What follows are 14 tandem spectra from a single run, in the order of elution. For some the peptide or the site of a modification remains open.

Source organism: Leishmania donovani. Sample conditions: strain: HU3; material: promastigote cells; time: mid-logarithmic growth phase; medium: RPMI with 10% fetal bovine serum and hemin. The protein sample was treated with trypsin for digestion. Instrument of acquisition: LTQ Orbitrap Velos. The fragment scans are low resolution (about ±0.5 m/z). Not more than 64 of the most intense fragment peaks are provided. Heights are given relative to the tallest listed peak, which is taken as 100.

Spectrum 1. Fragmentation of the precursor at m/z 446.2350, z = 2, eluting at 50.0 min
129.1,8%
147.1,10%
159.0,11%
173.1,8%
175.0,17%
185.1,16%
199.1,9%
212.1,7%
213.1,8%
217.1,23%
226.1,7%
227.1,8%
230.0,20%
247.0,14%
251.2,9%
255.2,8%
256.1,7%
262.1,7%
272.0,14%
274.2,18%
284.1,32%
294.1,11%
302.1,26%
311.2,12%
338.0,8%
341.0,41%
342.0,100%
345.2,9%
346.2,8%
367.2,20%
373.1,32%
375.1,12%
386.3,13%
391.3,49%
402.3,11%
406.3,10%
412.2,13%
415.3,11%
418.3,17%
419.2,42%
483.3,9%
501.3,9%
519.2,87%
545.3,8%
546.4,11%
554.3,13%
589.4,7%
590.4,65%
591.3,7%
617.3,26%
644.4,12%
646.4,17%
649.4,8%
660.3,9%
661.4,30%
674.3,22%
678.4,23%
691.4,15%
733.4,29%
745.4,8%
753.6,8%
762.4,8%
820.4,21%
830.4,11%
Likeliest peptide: ASE[Methyl]AGAPFK (0.90)
Mass error: +6.3 ppm | Observed mass: 890.455 Da | Residues the ladder does not order: G5-A6
Assignments: y5 (519.2), y6 (590.4), y3 (391.3), b3-H2O (284.1), b4 (373.1), y7 (733.4), b3 (302.1), y8 (820.4), y7(2+) (367.2), a3 (274.2), b5-H2O (412.2), b2 (159.0), y2 (294.1), y1 (147.1), b6 or y5-H2O (501.3), b6-H2O (483.3), a4 (345.2), y1-H2O (129.1), b8 (745.4), y6 iso1 (591.3)

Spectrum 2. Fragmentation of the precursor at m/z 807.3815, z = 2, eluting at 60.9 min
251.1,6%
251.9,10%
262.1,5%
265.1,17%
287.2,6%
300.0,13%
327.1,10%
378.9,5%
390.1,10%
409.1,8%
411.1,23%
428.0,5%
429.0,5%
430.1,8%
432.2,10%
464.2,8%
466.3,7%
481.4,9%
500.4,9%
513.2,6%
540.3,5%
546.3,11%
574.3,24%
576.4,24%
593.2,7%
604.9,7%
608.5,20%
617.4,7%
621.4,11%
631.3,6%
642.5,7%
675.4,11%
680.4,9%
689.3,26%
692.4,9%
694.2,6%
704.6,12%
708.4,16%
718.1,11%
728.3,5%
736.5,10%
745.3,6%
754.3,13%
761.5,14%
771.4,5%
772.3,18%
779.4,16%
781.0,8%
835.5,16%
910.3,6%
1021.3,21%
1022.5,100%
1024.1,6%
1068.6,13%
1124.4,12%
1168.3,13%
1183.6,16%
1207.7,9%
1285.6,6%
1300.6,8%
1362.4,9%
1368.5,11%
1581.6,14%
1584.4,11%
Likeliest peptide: YENGQ[Deamidated]PGYSGNTVVK (0.55); YEN[Deamidated]GQPGYSGNTVVK (0.20)
The fragments leave the site open.
Observed mass: 1612.748 Da
Assignments, taking the likeliest candidate: y10 (1021.3), a2 (265.1), b11 (1168.3), b13 (1368.5), b3-NH3 (390.1), y3-H2O (327.1), y12 (1207.7), b4 (464.2), b5 (593.2), y6 (617.4), b8 (910.3), a3 (378.9)

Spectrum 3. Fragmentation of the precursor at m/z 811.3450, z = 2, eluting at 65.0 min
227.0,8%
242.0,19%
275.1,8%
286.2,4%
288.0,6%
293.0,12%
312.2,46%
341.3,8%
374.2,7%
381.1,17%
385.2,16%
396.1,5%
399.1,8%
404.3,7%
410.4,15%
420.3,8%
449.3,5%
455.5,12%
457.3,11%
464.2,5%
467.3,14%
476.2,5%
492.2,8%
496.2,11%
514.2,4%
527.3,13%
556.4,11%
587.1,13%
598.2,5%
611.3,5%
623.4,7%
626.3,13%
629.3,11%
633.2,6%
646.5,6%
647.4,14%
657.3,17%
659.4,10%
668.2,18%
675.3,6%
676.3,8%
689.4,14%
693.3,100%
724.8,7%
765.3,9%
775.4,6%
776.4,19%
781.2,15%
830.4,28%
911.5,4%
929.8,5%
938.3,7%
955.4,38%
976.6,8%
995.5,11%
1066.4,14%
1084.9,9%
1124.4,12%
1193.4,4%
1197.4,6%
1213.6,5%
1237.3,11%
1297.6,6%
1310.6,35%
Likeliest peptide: MGDSFEYVHEN[Deamidated]HR (0.99)
Mass error: +7.9 ppm | Observed mass: 1620.675 Da | Residues the ladder does not order: M1-E6, E10-N11, H12-R13
Assignments: y5 (693.3), y2 (312.2), y7 (955.4), b11 (1310.6), b7 (830.4), b9 (1066.4), y4 (556.4), y5-NH3 (676.3), y7-NH3 (938.3), y5-H2O (675.3), y6-NH3 (775.4), y9-H2O (1213.6), b8-H2O (911.5), b3-H2O (286.2)

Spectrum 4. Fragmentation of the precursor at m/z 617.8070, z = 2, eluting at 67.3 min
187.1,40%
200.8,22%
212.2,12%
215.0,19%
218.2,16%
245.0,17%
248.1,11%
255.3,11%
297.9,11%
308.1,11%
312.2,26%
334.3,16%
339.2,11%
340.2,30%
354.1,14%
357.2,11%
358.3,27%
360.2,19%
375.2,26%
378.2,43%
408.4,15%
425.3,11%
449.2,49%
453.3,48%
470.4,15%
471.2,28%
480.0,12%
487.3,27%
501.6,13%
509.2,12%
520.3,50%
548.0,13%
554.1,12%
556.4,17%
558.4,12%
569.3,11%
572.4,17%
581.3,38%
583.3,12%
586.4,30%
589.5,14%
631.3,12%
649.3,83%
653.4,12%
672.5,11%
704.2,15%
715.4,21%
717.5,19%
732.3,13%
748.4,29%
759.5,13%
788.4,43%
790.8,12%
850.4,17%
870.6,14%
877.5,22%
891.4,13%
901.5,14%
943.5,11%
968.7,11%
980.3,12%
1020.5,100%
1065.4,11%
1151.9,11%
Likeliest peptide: TIE[Methyl]EVEAAC[Carbamidomethyl]AK (0.85)
Mass error: +6.8 ppm | Protein's organism: Leishmania donovani | Observed mass: 1233.599 Da | Residues the ladder does not order: T1-I2, A10-K11
Assignments: y9 (1020.5), y6 (649.3), y5 (520.3), y4 (449.2), y3 (378.2), a2 (187.1), b3-H2O (340.2), b5 (586.4), y7 (748.4), b3 (358.3), b4 (487.3), y8 (877.5), b6 (715.4), y3-H2O (360.2), y2 (218.2), y6-H2O (631.3), a5 or y10-H2O(2+) (558.4)

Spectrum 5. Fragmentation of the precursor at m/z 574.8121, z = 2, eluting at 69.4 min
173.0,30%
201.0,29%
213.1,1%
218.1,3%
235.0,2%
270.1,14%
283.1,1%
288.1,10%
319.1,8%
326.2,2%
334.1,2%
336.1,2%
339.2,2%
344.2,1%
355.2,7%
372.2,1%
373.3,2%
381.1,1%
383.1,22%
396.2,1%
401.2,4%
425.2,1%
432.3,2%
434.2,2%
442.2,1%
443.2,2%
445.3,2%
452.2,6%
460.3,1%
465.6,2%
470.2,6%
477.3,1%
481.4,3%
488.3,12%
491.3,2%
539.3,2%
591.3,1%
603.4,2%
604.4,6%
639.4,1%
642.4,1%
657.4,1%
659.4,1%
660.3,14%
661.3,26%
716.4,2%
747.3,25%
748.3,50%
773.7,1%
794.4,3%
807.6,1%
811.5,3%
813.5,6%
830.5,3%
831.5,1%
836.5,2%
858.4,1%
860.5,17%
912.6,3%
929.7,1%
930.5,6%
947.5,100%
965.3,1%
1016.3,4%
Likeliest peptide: TVSISGNGITAK at M+1 (0.80); TVSISGN[Deamidated]GITAK (0.10)
The extra dalton could be deamidation or an isotope peak.
Observed mass: 1147.610 Da (M+1 peak)
Assignments, taking the likeliest candidate: y10 (947.5), a2 (173.0), b2 (201.0), y8 (747.3), b4-H2O (383.1), y9 (860.5), b3-H2O (270.1), y7 (660.3), b5 (488.3), b3 (288.1), y3 (319.1), b5-H2O (470.2), b4 (401.2), b9-H2O (811.5), y2 (218.1), a4 (373.3)

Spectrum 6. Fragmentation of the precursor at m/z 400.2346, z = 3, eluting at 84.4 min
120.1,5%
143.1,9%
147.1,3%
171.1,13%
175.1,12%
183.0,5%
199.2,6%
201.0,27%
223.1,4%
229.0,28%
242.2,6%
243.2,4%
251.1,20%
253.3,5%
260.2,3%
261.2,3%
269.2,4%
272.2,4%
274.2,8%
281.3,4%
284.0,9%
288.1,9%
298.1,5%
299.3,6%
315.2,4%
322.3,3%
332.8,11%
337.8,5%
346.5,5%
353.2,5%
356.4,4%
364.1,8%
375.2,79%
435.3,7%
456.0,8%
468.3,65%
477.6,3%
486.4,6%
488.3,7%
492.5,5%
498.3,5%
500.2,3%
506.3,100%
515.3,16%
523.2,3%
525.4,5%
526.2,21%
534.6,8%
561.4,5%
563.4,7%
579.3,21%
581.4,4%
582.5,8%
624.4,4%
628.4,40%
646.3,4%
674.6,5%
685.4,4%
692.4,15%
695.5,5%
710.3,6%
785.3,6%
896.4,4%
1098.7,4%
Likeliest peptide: LIHQSLMSIR at M+1 (0.99)
Protein's organism: Leishmania donovani | Observed mass: 1197.682 Da (M+1 peak) | Residues the ladder does not order: H3-S5
Assignments: y4 (506.3), y3 (375.2), b5 (579.3), b6 (692.4), y1 (175.1), y2 (288.1), y4-H2O (488.3), y8(2+) (486.4), a2 (199.2)

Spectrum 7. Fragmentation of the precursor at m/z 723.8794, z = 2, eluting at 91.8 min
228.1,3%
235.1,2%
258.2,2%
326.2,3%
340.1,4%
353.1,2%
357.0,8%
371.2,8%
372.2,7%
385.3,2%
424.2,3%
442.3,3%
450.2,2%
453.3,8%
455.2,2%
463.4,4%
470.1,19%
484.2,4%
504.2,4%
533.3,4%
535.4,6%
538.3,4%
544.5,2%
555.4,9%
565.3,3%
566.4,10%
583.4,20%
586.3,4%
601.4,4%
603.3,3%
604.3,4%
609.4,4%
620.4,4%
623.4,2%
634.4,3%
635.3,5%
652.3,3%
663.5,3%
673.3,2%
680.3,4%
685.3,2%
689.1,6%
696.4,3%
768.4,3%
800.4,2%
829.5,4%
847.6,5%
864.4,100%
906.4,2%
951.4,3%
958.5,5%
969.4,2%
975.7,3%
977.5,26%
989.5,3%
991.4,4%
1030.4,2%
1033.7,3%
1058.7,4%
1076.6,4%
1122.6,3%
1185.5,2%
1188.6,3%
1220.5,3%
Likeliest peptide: LNE[Methyl]VLPDSTTSTR (0.80)
Observed mass: 1445.744 Da
Assignments: y8 (864.4), y9 (977.5), b5 (583.4), b4 (470.1), b5-NH3 (566.4), a5 (555.4), b3 (371.2), b4-NH3 (453.3), y6-NH3 (635.3), b6 (680.3), y10 (1076.6), y6 (652.3), b6-NH3 (663.5), a4 (442.3), b2 (228.1), y6-H2O (634.4), y2-H2O (258.2), b3-H2O (353.1)

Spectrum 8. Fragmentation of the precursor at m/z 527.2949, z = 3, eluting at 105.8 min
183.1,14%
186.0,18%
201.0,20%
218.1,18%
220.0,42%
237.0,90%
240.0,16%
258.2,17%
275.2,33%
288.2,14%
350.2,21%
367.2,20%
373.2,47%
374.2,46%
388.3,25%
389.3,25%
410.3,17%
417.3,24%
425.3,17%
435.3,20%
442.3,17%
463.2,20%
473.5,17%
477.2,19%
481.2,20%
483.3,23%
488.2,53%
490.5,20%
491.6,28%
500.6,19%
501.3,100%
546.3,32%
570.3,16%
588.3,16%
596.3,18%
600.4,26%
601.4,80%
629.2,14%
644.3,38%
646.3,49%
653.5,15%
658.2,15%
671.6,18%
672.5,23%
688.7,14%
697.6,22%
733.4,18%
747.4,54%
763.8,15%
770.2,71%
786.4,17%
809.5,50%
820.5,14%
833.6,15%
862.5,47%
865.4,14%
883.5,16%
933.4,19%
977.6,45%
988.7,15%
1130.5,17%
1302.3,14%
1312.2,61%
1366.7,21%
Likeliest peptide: VHITHEDFVLAVAK at M+1 (0.99)
Protein's organism: Leishmania donovani | Observed mass: 1578.863 Da (M+1 peak) | Residues the ladder does not order: V1-H2, T4-H5, A11-V12, A13-K14
Assignments: y5 (501.3), b2 (237.0), y7 (747.4), y8 (862.5), y6 (600.4), y4 (388.3), y5-H2O (483.3), b3 (350.2), b8(2+) (490.5), b8-H2O(2+) (481.2), y2 (218.1), b10(2+) (596.3), b5-H2O (570.3), b5 (588.3)

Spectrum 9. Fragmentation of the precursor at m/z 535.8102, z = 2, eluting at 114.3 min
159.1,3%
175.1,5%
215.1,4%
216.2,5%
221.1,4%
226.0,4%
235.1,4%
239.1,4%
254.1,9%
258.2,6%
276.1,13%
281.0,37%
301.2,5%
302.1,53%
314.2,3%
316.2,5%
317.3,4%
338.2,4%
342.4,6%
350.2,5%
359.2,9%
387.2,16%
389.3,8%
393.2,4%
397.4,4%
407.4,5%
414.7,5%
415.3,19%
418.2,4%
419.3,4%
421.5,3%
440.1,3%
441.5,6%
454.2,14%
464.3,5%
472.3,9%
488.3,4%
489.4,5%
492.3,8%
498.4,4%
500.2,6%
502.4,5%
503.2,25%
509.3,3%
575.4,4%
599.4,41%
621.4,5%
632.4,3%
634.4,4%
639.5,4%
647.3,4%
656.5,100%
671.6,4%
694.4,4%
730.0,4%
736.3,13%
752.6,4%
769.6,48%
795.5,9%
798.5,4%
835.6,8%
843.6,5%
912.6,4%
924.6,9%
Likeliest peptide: TGE[Methyl]LGPLLEK (0.90)
Mass error: +3.7 ppm | Observed mass: 1069.606 Da | Residues the ladder does not order: T1-G2
Assignments: y6 (656.5), b3 (302.1), y7 (769.6), y5 (599.4), b4 (415.3), a4 (387.2), b5-H2O (454.2), y2 (276.1), b9 (924.6), b8 (795.5), b5 (472.3), y3 (389.3), y2-H2O (258.2), y4 (502.4), y7-NH3 (752.6), y6-NH3 (639.5), y8 (912.6), b2 (159.1)

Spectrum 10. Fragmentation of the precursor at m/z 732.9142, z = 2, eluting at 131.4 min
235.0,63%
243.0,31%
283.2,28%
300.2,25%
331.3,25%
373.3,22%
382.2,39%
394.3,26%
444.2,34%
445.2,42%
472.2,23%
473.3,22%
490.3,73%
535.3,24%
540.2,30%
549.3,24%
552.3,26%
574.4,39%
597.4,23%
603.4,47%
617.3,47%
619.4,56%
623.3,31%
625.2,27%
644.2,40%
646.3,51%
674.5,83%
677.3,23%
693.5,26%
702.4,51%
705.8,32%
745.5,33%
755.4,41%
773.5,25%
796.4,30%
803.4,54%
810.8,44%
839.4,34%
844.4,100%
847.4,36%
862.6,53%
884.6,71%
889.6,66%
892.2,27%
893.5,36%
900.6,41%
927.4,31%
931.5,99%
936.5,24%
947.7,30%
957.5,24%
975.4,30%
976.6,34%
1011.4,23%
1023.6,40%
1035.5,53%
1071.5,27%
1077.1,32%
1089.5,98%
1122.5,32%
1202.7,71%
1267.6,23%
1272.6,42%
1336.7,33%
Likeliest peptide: YVLGTQQ[Deamidated]ALTTLR (0.98)
Mass error: +10.5 ppm | Protein's organism: Leishmania donovani | Observed mass: 1463.814 Da | Residues the ladder does not order: Y1-V2, G4-T5, T10-R13
Assignments: b8-H2O (844.4), y8 (931.5), y10 (1089.5), y6 (674.5), y4 (490.3), y11 (1202.7), a2 (235.0), y7 (803.4), b8 (862.6), y5 (603.4), b9 (975.4), y10-H2O (1071.5), b7-H2O (773.5), b9-H2O (957.5), y4-H2O (472.2)

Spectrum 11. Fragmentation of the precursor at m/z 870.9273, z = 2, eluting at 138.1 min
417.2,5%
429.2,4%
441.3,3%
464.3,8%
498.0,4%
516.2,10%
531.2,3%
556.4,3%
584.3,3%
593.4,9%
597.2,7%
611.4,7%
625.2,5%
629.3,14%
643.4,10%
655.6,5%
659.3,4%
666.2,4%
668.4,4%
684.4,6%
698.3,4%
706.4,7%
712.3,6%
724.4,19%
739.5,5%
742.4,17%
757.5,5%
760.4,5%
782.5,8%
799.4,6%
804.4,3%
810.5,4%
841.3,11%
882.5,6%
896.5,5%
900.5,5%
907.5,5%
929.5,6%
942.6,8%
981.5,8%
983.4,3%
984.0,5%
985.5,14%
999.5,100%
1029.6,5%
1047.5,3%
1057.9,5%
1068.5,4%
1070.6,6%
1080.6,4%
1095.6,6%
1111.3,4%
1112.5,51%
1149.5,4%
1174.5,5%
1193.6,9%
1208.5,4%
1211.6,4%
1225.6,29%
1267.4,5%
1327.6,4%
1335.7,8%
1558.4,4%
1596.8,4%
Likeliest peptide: TGEEVILGTEYAGE[Methyl]MK (0.70); TGEEVILGTE[Methyl]YAGEMK (0.05)
The fragments leave the site open.
Observed mass: 1739.840 Da
Assignments, taking the likeliest candidate: y9 (999.5), y10 (1112.5), y11 (1225.6), b7-H2O (724.4), b7 (742.4), b6 (629.3), y7 (841.3), b5 (516.2), y9-H2O (981.5), b6-H2O (611.4), y6 (712.3), b9-H2O (882.5), b8 (799.4), b9 (900.5), b10 (1029.6), b4 (417.2), b11-H2O (1174.5), y11-NH3 (1208.5), y5-H2O (531.2)

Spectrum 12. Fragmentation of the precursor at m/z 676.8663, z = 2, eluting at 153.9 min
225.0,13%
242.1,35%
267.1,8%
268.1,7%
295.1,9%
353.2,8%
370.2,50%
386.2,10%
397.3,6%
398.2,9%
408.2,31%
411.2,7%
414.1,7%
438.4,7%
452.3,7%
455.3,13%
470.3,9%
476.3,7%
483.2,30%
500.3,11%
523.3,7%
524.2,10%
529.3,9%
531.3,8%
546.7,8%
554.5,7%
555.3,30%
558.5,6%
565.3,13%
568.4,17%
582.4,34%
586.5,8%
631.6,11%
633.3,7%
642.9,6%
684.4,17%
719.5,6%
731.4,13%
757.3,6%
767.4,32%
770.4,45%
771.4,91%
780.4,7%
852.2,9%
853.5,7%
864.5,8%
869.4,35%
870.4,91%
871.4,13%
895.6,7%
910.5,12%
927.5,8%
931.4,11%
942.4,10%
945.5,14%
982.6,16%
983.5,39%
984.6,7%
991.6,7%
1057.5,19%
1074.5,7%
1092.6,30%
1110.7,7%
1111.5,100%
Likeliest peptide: IQQIVSQ[Deamidated]FFGGK (0.99)
Mass error: +3.3 ppm | Protein's organism: Leishmania donovani | Observed mass: 1351.718 Da | Residues the ladder does not order: I1-Q2, G10-K12
Assignments: y10 (1111.5), y7 (771.4), y8 (870.4), b3 (370.2), y9 (983.5), b2 (242.1), b5 (582.4), y4 (408.2), b9 (1092.6), y5 (555.3), b4 (483.2), y6 (684.4), b8 (945.5), a4 (455.3), b5-NH3 (565.3), y8 iso1 (871.4), b2-NH3 (225.0), y7(2+) (386.2), b3-NH3 (353.2), b8-H2O (927.5), y9 iso1 (984.6), b7-H2O (780.4), y8-NH3 (853.5), b9-H2O (1074.5), a5 (554.5)

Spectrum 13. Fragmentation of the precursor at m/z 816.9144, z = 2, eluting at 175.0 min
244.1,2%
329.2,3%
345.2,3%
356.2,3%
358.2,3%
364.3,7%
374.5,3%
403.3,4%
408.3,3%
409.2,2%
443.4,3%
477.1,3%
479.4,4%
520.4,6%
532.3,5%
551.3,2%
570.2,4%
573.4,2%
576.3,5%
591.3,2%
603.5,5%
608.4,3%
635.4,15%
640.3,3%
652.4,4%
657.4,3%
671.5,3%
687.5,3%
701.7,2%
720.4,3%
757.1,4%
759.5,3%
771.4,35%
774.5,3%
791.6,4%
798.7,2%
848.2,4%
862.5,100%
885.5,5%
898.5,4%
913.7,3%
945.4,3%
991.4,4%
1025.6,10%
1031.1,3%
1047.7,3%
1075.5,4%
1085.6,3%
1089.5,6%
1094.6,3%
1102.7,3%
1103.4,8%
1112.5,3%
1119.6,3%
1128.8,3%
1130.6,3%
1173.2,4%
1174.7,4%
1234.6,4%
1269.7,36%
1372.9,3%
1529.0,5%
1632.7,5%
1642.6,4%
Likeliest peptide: GYE[Methyl]PFYPPFFLNK (0.85)
Mass error: +7.2 ppm | Protein's organism: Leishmania donovani | Observed mass: 1631.814 Da | Residues the ladder does not order: G1-E3, P4-F5, P7-F9, F10-L11, N12-K13
Assignments: y7 (862.5), y10 (1269.7), b6 (771.4), y10(2+) (635.4), y8 (1025.6), b3 (364.3), b11 (1372.9), b9-H2O (1094.6), b4-H2O (443.4), b5 (608.4), b9 (1112.5), y2-NH3 (244.1)

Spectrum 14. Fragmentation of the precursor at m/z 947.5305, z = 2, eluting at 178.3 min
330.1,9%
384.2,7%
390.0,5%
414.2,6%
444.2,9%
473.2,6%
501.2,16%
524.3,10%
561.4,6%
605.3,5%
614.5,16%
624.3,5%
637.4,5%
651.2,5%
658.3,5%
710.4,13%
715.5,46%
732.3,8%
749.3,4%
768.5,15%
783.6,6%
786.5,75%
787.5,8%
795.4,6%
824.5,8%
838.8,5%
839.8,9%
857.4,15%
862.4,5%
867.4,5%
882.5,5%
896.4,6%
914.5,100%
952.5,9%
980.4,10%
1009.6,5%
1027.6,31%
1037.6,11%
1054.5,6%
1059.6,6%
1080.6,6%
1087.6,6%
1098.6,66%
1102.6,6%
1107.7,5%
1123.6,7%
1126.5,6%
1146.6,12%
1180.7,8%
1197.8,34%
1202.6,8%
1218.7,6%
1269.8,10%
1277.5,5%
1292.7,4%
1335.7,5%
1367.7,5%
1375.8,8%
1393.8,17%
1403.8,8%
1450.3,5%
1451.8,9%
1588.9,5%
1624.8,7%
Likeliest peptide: GVNPDE[Methyl]AVALGAATLGGVLR (0.65); GVNPD[Methyl]EAVALGAATLGGVLR (0.10)
The fragments leave the site open.
Observed mass: 1893.046 Da
Assignments, taking the likeliest candidate: y10 (914.5), y8 (786.5), y12 (1098.6), y7 (715.5), y13 (1197.8), y11 (1027.6), b15 or y15-H2O (1393.8), y6 (614.5), y5 (501.2), y8-H2O (768.5), y9 (857.4), b11 (1037.6), b10 (980.4), y4 (444.2), a10 (952.5), y13-NH3 (1180.7), b15-H2O (1375.8), y8 iso1 (787.5), y10-H2O (896.4), b9 (867.4), b18-H2O (1588.9), y11-H2O (1009.6)